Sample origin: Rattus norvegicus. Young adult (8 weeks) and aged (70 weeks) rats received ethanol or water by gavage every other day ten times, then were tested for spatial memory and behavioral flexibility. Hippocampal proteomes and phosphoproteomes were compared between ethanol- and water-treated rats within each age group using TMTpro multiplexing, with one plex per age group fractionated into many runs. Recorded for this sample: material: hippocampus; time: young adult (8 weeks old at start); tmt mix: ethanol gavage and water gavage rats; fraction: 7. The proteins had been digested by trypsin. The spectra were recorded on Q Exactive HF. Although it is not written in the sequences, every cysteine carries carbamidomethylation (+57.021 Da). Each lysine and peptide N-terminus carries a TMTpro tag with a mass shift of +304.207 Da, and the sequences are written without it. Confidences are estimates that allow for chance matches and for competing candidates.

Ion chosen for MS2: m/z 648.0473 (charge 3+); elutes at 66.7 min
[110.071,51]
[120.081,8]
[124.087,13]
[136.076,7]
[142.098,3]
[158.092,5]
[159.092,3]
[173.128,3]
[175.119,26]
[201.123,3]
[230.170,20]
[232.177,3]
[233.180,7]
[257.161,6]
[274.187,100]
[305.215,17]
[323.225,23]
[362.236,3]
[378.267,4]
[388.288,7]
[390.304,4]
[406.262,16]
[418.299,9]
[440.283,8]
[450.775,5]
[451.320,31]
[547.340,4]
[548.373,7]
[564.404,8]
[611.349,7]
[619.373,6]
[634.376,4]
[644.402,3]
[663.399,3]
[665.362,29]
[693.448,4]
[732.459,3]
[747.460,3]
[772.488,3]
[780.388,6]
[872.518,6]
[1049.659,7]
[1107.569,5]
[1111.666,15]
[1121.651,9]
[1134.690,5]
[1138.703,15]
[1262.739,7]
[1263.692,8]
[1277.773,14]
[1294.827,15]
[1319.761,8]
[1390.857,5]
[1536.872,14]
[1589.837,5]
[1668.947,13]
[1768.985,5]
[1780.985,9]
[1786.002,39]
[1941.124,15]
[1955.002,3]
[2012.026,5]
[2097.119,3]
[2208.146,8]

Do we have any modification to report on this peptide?
No, none.

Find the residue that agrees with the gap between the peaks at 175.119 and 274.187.
Gap of 99.068 observed, consistent with residue mass 99.068 for valine (V).

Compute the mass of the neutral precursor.
Neutral mass: 1941.120 Da; formula: (m/z − 1.00728) × 3.

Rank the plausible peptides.
TPNKIDLYDVR
Reliability: 99%

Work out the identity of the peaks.
y2 (274.187), y5 (665.362), y1 (175.119), whole tag (305.215), b1 (406.262), y10 (1536.872), b6 (1277.773), b9 (1668.947), imm. Y (136.076), b4 (1049.659), y2-NH3 (257.161), internal PNKID (872.518), y6 (780.388), y1-NH3 (158.092), b7 (1390.857), a1 (378.267), internal PNK (644.402)

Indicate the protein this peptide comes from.
Voltage-dependent calcium channel subunit alpha-2/delta-1 (Cacna2d1, P54290), residues 228 to 238.

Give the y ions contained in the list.
y1, y2, y5, y6 and y10.

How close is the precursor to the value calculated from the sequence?
Computed m/z 648.0466, giving +1.0 ppm error.